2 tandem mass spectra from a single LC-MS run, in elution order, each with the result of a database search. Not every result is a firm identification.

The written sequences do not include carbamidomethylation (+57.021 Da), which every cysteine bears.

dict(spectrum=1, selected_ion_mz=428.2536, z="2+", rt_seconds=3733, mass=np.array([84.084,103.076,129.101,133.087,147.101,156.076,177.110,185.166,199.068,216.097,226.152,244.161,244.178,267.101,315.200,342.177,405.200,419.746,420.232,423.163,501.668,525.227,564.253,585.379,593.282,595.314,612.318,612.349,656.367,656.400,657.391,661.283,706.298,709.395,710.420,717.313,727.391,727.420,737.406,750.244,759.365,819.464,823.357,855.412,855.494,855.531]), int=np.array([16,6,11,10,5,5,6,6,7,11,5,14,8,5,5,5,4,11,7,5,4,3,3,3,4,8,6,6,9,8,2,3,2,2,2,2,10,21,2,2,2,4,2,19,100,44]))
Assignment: KANLNAPK (85%)
Ions assigned: [(244.161, "y2+"), (315.200, "y3+"), (656.367, "y6+"), (612.349, "b6+"), (709.395, "b7+"), (129.101, "y1-H2O+"), (226.152, "y2-H2O+"), (595.314, "b6-NH3+"), (419.746, "prec-NH3++"), (855.494, "prec+")]

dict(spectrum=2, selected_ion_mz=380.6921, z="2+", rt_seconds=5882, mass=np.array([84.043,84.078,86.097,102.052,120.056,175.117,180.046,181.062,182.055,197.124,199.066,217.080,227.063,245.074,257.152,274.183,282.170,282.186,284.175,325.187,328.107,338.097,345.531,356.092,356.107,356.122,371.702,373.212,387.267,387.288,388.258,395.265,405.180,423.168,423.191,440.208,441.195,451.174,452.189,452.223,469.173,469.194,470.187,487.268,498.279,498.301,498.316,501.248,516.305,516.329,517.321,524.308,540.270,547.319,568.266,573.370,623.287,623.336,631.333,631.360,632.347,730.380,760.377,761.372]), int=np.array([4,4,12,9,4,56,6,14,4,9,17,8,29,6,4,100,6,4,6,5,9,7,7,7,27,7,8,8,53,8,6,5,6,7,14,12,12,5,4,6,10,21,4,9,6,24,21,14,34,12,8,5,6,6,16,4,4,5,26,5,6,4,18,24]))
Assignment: no reliable match

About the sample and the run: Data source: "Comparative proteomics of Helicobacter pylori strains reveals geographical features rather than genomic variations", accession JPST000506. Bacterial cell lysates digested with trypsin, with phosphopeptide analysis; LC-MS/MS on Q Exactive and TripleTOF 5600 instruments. Sample details: organism: Helicobacter pylori. The enzyme used for digestion was trypsin.